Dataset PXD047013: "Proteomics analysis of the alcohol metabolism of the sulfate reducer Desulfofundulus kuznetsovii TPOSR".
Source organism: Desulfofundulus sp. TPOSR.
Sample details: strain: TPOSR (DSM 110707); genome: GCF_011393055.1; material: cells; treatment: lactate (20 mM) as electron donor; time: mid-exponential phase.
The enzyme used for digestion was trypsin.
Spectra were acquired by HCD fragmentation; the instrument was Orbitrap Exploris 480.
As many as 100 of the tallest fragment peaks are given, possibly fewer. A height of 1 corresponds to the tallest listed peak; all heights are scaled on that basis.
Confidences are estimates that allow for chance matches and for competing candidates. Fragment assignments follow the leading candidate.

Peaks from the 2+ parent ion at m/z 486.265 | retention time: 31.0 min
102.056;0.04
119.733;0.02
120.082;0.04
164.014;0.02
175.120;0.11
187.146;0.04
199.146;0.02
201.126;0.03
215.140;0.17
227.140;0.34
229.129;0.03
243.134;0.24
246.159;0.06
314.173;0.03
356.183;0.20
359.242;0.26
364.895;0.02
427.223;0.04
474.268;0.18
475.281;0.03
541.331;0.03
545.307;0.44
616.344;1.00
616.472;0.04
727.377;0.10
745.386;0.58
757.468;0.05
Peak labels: 102.056: immonium E, 175.120: y1, 199.146: a2, 215.140: LE-CO internal, 227.140: b2, 229.129: y2-NH3, 243.134: LE internal, 246.159: y2, 314.173: LEA internal, 356.183: b3, 359.242: y3, 427.223: b4, 474.268: y4, 545.307: y5, 616.344: y6, 727.377: y7-H2O, 745.386: y7
Assignment: [Acetyl]-ALEAADLAR
How sure: 0.99
Also possible: none close
Modified residues: acetylation on the N-terminus
Calculated mass: 970.5084 Da
Share of listed intensity explained: 92%
Protein: Phenylacetate-coenzyme A ligase (SAMN02745219_00225, A0A1M6APC6)
Order not shown by the fragments: A1-L2